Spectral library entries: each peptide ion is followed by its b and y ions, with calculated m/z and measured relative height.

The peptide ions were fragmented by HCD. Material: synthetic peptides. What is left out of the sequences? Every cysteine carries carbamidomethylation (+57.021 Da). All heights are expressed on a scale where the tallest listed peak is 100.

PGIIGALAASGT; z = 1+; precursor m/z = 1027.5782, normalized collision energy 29
BEGIN PEAKS
#1 155.081   12.0 b2
#2 264.119   2.0 y3
#3 268.166   52.0 b3
#4 335.156   4.0 y4
#5 381.250   54.0 b4
#6 406.193   4.0 y5
#7 438.271   19.0 b5
#8 509.308   100.0 b6
#9 519.277   5.0 y6
#10 590.314   3.0 y7
#11 622.392   71.0 b7
#12 647.336   7.0 y8
#13 693.429   69.0 b8
#14 760.420   6.0 y9
#15 764.466   47.0 b9
#16 851.499   23.0 b10
#17 908.520   8.0 b11
END PEAKS

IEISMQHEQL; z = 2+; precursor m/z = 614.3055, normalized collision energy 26
BEGIN PEAKS
#1 132.102   2.0 y1
#2 243.134   100.0 b2
#3 260.160   2.0 y2
#4 356.218   9.0 b3
#5 443.250   3.0 b4
#6 484.729   4.0 b8^2
#7 493.242   14.0 y8^2
#8 526.262   12.0 y4
#9 548.758   7.0 b9^2
#10 557.763   2.0 y9^2
#11 654.321   8.0 y5
#12 785.361   14.0 y6
#13 839.408   1.0 b7
#14 872.393   62.0 y7
#15 968.451   12.0 b8
#16 985.477   79.0 y8
#17 1096.509   7.0 b9
#18 1114.520   19.0 y9
END PEAKS

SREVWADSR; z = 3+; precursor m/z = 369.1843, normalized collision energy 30
BEGIN PEAKS
#1 175.119   10.0 y1
#2 244.140   11.0 b2
#3 262.151   100.0 y2
#4 329.669   4.0 b5^2
#5 373.183   38.0 b3
#6 377.178   35.0 y3
#7 448.215   43.0 y4
#8 472.251   52.0 b4
#9 634.294   10.0 y5
#10 658.331   11.0 b5
END PEAKS

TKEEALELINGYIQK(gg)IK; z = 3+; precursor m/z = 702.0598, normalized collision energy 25
BEGIN PEAKS
#1 147.113   22.0 y1
#2 230.150   16.0 b2
#3 260.197   8.0 y2
#4 359.193   7.0 b3
#5 372.242   12.0 y5^2
#6 401.203   10.0 b7^2
#7 457.745   18.0 b8^2
#8 482.285   11.0 y7^2
#9 502.335   21.0 y3
#10 514.287   6.0 b9^2
#11 539.306   24.0 y8^2
#12 595.848   11.0 y9^2
#13 599.819   10.0 b11^2
#14 630.393   43.0 y4
#15 672.356   20.0 b6
#16 681.351   8.0 b12^2
#17 743.477   47.0 y5
#18 801.399   42.0 b7
#19 914.483   100.0 b8
#20 922.991   14.0 b15^2
#21 938.015   36.0 y15^2
#22 963.562   50.0 y7
#23 979.533   17.0 b16^2
#24 1027.567   30.0 b9
#25 1077.605   80.0 y8
#26 1141.610   13.0 b10
#27 1190.689   11.0 y9
#28 1198.631   9.0 b11
#29 1361.695   10.0 b12
END PEAKS

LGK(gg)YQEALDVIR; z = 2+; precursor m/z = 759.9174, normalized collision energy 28
BEGIN PEAKS
#1 175.119   14.0 y1
#2 288.203   11.0 y2
#3 387.271   19.0 y3
#4 413.251   69.0 b3
#5 502.298   23.0 y4
#6 576.314   32.0 b4
#7 615.382   19.0 y5
#8 674.865   54.0 y10^2
#9 686.420   38.0 y6
#10 703.375   47.0 y11^2
#11 704.373   16.0 b5
#12 815.462   49.0 y7
#13 833.415   12.0 b6
#14 904.452   8.0 b7
#15 943.521   74.0 y8
#16 1017.536   10.0 b8
#17 1106.584   100.0 y9
#18 1132.563   7.0 b9
#19 1231.632   5.0 b10
#20 1344.716   4.0 b11
#21 1348.722   2.0 y10
#22 1405.743   2.0 y11
END PEAKS

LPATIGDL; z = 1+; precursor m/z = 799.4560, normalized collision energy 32
BEGIN PEAKS
#1 132.102   5.2 y1
#2 211.144   30.2 b2
#3 247.129   6.2 y2
#4 282.181   22.9 b3
#5 304.150   10.4 y3
#6 383.229   100.0 b4
#7 417.234   9.4 y4
#8 496.313   22.9 b5
#9 518.282   15.6 y5
#10 553.334   7.3 b6
#11 589.319   3.1 y6
#12 668.361   43.8 b7
#13 686.372   55.2 y7
END PEAKS

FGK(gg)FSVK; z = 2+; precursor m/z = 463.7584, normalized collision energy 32
BEGIN PEAKS
#1 147.113   49.0 y1
#2 205.097   18.0 b2
#3 246.181   13.0 y2
#4 333.213   33.0 y3
#5 361.713   11.0 y5^2
#6 447.235   26.0 b3
#7 480.282   43.0 y4
#8 594.303   6.0 b4
#9 681.336   6.0 b5
#10 722.420   70.0 y5
#11 779.441   100.0 y6
END PEAKS

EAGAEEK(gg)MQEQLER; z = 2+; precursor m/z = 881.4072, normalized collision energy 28
BEGIN PEAKS
#1 175.119   19.0 y1
#2 201.087   5.0 b2
#3 258.108   15.0 b3
#4 304.162   22.0 y2
#5 329.146   9.0 b4
#6 417.246   24.0 y3
#7 458.188   9.0 b5
#8 545.304   31.0 y4
#9 587.231   7.0 b6
#10 588.296   10.0 y8^2
#11 652.817   9.0 y9^2
#12 674.347   39.0 y5
#13 717.338   12.0 y10^2
#14 752.857   15.0 y11^2
#15 781.367   39.0 y12^2
#16 802.405   67.0 y6
#17 816.886   11.0 y13^2
#18 829.369   14.0 b7
#19 933.446   100.0 y7
#20 960.409   8.0 b8
#21 1088.468   5.0 b9
#22 1175.584   48.0 y8
#23 1217.510   4.0 b10
#24 1304.626   42.0 y9
#25 1345.569   3.0 b11
#26 1433.669   23.0 y10
#27 1458.653   2.0 b12
#28 1504.706   2.0 y11
#29 1561.728   5.0 y12
#30 1587.696   2.0 b13
END PEAKS

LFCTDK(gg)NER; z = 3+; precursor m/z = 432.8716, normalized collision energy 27
BEGIN PEAKS
#1 175.119   21.0 y1
#2 261.160   29.0 b2
#3 304.162   20.0 y2
#4 330.675   8.0 y4^2
#5 388.188   7.0 y5^2
#6 418.204   53.0 y3
#7 421.190   12.0 b3
#8 438.712   17.0 y6^2
#9 518.727   100.0 y7^2
#10 522.238   1.0 b4
#11 592.262   68.0 y8^2
#12 637.265   2.0 b5
#13 660.342   23.0 y4
#14 775.369   41.0 y5
#15 876.417   57.0 y6
#16 1036.448   6.0 y7
END PEAKS

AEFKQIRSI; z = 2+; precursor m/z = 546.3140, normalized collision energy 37
BEGIN PEAKS
#1 132.102   2.0 y1
#2 201.087   35.0 b2
#3 219.134   3.0 y2
#4 348.155   1.0 b3
#5 372.740   13.0 y6^2
#6 375.235   19.0 y3
#7 437.251   4.0 b7^2
#8 446.274   12.0 y7^2
#9 488.319   32.0 y4
#10 510.795   2.0 y8^2
#11 604.309   4.0 b5
#12 616.378   100.0 y5
#13 744.473   53.0 y6
#14 891.541   48.0 y7
#15 1020.584   4.0 y8
END PEAKS

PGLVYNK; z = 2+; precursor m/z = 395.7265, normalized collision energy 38
BEGIN PEAKS
#1 147.113   32.0 y1
#2 155.081   100.0 b2
#3 261.156   60.0 y2
#4 268.166   84.0 b3
#5 367.234   16.0 b4
#6 424.219   42.0 y3
#7 523.287   13.0 y4
#8 636.372   3.0 y5
#9 693.393   11.0 y6
END PEAKS